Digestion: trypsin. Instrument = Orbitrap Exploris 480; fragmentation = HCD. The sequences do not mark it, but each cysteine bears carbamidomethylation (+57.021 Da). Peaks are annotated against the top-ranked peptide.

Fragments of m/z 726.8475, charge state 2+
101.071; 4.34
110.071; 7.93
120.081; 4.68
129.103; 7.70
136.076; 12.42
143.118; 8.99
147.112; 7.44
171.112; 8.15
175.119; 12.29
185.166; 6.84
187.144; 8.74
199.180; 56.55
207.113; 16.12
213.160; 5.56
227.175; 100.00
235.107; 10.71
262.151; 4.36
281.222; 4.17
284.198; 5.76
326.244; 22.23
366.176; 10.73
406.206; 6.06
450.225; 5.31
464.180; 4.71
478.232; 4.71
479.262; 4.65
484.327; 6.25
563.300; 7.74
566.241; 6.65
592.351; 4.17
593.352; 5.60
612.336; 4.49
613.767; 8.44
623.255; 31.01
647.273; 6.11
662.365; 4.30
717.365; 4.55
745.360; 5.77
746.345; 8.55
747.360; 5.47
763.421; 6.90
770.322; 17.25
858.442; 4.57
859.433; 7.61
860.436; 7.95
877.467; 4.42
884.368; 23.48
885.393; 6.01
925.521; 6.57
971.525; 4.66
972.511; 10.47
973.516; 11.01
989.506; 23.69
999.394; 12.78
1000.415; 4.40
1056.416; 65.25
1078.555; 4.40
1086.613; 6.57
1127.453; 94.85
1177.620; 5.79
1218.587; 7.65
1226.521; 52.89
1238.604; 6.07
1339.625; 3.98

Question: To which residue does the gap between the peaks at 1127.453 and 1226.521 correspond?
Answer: Gap of 99.068 observed, consistent with residue mass 99.068 for valine (V).

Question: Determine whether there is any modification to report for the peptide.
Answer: None.

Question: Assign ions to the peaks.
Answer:
227.175  b2
1127.453  y11
1056.416  y10
199.180  a2
1226.521  y12
623.255  y6
884.368  y8
326.244  b3
770.322  y7
999.394  y9
175.119  y1
143.118  int(VA-CO)
613.767  y12 2+
171.112  int(VA)
185.166  int(LV-CO)
566.241  y5
406.206  y4
284.198  int(LVA)
213.160  int(LV)
120.081  immonium F
262.151  y2

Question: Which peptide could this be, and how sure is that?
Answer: ILVAGDNFGCGSSR [very high]